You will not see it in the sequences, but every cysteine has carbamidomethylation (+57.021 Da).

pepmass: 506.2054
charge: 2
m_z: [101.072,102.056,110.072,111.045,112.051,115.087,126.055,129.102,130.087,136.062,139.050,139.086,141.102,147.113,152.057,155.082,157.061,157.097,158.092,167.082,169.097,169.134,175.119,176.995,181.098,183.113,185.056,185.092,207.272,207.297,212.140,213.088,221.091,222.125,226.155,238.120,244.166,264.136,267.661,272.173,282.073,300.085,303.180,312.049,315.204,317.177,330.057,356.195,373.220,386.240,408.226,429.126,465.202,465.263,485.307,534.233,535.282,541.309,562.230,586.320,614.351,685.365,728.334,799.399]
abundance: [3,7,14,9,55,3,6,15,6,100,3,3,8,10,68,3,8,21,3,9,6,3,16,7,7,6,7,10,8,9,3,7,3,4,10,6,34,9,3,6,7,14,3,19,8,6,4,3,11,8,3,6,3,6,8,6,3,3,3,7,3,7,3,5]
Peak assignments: y1 = 147.113, y2 = 244.166, y3 = 315.204, y4 = 386.240, y5 = 485.307, y6 = 614.351, y1-H2O = 129.102, y1-NH3 = 130.087, y2-H2O = 226.155, b2-H3PO4 = 185.056, b3-H3PO4 = 300.085, b4-H3PO4 = 429.126, imm. E = 102.056
Peptide: S[+79.9663]DDEVAAPK
Confidence: 99%
Modified residues: phosphorylation on S1
Error: +0.5 ppm
Bond coverage: 6 of 8
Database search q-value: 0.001
Source protein: Eukaryotic translation initiation factor 3 subunit C (nip-1, Q7SBD4)
Organism: Neurospora crassa
Observed mass: 1010.396 Da
Peptide ends: one end was not made by the enzyme

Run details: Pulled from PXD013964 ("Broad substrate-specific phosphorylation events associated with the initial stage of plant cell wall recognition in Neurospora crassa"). The sample comes from Neurospora crassa. Cleaved with trypsin. Acquisition was done on Q Exactive.